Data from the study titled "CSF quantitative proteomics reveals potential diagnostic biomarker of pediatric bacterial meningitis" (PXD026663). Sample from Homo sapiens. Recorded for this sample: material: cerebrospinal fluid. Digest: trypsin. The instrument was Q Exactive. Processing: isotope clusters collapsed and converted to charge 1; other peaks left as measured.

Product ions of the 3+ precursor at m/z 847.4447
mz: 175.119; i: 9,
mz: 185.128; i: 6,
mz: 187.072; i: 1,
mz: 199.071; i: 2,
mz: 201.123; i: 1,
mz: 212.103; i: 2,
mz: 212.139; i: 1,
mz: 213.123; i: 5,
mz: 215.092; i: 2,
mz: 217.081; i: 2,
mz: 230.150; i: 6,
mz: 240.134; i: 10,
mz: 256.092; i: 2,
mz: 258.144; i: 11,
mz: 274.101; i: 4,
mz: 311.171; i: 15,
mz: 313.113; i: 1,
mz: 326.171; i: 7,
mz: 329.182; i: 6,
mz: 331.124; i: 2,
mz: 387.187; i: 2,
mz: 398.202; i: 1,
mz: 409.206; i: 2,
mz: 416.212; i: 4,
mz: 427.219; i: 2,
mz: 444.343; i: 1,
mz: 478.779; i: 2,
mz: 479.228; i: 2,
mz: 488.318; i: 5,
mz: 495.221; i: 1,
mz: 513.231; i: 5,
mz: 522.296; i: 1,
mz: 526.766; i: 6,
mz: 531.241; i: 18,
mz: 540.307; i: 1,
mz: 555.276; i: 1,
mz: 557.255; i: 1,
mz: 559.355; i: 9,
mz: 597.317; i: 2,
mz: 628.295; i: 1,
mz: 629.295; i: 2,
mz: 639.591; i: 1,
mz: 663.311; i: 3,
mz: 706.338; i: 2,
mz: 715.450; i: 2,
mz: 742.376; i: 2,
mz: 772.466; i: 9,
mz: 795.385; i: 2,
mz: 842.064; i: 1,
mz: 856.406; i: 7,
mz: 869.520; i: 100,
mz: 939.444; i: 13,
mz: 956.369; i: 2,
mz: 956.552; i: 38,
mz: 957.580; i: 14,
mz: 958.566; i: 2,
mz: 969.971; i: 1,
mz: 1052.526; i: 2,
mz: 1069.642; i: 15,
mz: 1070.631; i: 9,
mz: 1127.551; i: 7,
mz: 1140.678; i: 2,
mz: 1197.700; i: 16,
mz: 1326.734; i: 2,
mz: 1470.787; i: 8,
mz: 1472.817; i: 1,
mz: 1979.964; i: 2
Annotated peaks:
175.12: y_1 +R
488.32: y_4 +SLL
559.36: y_5 +A
715.45: y_7 +GV
772.47: y_8 +G
869.52: y_9 +P
956.55: y_10 +S
478.78: y_10 2+
1069.64: y_11 +L
1140.68: y_12 +A
1197.70: y_13 +G
1326.73: y_14 +E
1470.79: y_16 +GS
258.14: b_2 +[Carbamidomethyl]-VT
329.18: b_3 +A
416.21: b_4 +S
531.24: b_5 +D
628.30: b_6 +P
856.41: b_8 +LD
1127.55: b_11 +TLG
240.13: b_2-H2O
311.17: b_3-H2O
398.20: b_4-H2O
513.23: b_5-H2O
939.44: b_9-H2O
1052.53: b_10-H2O
230.15: a_2
185.13: int AL
187.07: int EG
199.07: int DT-H2O
201.12: int LS
212.10: int PGG
217.08: int DT
256.09: int ASD-H2O
274.10: int ASD
326.17: int DPL
331.12: int GSEG
387.19: int DTLG
427.22: int PLDT
Putative peptide: [Carbamidomethyl]-VTASDPLDTLGSEGALSPGGVASLLR
Probability: 75%